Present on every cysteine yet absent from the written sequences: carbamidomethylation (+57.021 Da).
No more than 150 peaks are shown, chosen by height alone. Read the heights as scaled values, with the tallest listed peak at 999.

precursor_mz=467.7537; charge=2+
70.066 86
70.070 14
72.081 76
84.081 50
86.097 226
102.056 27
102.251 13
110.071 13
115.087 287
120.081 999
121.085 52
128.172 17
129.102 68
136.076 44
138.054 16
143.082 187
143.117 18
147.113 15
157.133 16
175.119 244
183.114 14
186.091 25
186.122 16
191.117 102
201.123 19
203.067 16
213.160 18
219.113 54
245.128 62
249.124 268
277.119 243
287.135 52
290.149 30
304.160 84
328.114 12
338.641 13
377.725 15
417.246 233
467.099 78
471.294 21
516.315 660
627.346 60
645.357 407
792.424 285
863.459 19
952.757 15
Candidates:
  AAFEVLER [0.99]
Modifications: none; Error: +0.9 ppm; Explained intensity: 87%; Bond coverage: 7 of 7; Precursor neutral mass: 933.493 Da; Order taken from the database: none
Peak identities: immonium V = 72.081 | immonium L/I = 86.097 | immonium E = 102.056 | a2 = 115.087 | immonium F = 120.081 | immonium F 13C = 121.085 | b2 = 143.082 | y1 = 175.119 | int. AF-CO = 191.117 | int. VL = 213.160 | int. AF = 219.113 | int. FE-CO = 249.124 | int. FE = 277.119 | y2-NH3 = 287.135 | b3 = 290.149 | y2 = 304.160 | y3 = 417.246 | y4 = 516.315 | y5-H2O = 627.346 | y5 = 645.357 | y6 = 792.424 | y7 = 863.459

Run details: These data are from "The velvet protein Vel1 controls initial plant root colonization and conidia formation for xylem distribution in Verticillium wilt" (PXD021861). Derived from Verticillium dahliae JR2. Sample conditions: strain: JR2; material: mycelium; medium: potato dextrose medium; time: 72 h growth; extract: GFP-Trap affinity pull-down. Digestion: trypsin. For these measurements the instrument was Q Exactive HF. Fragments with a clear isotope pattern were recalculated as singly charged ions.